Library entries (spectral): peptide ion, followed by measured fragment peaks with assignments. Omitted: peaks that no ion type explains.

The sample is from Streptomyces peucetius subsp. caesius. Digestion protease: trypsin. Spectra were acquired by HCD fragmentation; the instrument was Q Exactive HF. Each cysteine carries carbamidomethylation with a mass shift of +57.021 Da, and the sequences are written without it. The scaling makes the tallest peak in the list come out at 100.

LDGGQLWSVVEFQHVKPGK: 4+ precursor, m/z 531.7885
[
147.113 10 "y1+"
159.092 100 "immonium W"
173.056 5 "internal-DG"
186.088 7 "internal-GQ"
187.108 21 "y2-NH3+"
201.124 19 "a2+"
204.134 14 "y2+"
209.141 6 "internal-HV-CO"
229.118 26 "b2+"
230.077 6 "internal-DGG"
237.136 14 "internal-HV"
243.109 20 "internal-GGQ"
276.135 11 "internal-FQ"
283.177 8 "y3-H2O+"
286.176 6 "internal-SVV"
300.171 6 "internal-LW"
301.188 67 "y3+"
356.195 8 "internal-GGQL"
358.136 16 "internal-DGGQ"
365.233 9 "internal-HVK"
411.273 5 "y4-H2O+"
413.191 7 "internal-FQH"
415.222 5 "internal-SVVE"
429.283 24 "y4+"
454.192 7 "b5-NH3+"
470.774 6 "y8++"
471.217 17 "b5+"
512.262 7 "internal-FQHV"
526.291 7 "y9-H2O++"
528.353 8 "y5+"
535.296 6 "y9++"
584.305 8 "b6+"
584.829 16 "y10++"
665.412 13 "y6+"
677.880 13 "y12++"
940.535 12 "y8+"
1069.579 9 "y9+"
1168.644 7 "y10+"
]
Confidence: 0.99